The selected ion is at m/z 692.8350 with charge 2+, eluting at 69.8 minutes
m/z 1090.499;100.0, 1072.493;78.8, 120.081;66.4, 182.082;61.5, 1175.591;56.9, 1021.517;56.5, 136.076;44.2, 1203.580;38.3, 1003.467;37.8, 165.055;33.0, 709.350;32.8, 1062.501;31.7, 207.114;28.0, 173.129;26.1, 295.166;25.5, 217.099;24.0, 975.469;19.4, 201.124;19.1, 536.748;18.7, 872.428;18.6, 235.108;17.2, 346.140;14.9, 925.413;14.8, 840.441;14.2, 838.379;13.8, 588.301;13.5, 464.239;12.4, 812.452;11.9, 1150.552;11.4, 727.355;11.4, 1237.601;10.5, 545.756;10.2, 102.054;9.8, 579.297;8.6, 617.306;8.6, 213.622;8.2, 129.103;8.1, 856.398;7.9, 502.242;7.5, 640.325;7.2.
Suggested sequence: FSEPRPTGMSLY
Conf.: secure
Other contenders: none
Modified residues: none
Monoisotopic mass: 1383.6493 Da
Intensity explained: 82%
Cleavages seen: 8 of 11
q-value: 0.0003
From protein: Coiled-coil domain-containing protein 117 (CCDC117, Q8IWD4)
Position in protein: 253-264
Species: Homo sapiens
Measured neutral mass: 1383.655 Da
Order taken from the database: P4-R5, P6-G8
Assigned peaks:
102.05  immonium E
120.08  immonium F
136.08  immonium Y
173.13  int SL-CO
182.08  y1
201.12  int SL
207.11  a2
217.10  b2-H2O
235.11  b2
295.17  y2
346.14  b3-H2O
502.24  b9^2+
536.75  b10-H2O^2+
545.76  b10^2+
617.31  b5
640.33  int PRPTGM
872.43  b8
975.47  a9
1003.47  b9
1021.52  y9
1062.50  a10
1072.49  b10-H2O
1090.50  b10
1150.55  y10
1175.59  a11
1203.58  b11
1237.60  y11

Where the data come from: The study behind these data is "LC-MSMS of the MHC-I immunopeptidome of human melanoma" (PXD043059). This one is from Homo sapiens. Sample conditions: extract: MHC class I immunoprecipitated peptides. Enzyme: none (no digestion step). Instrument used: orbitrap.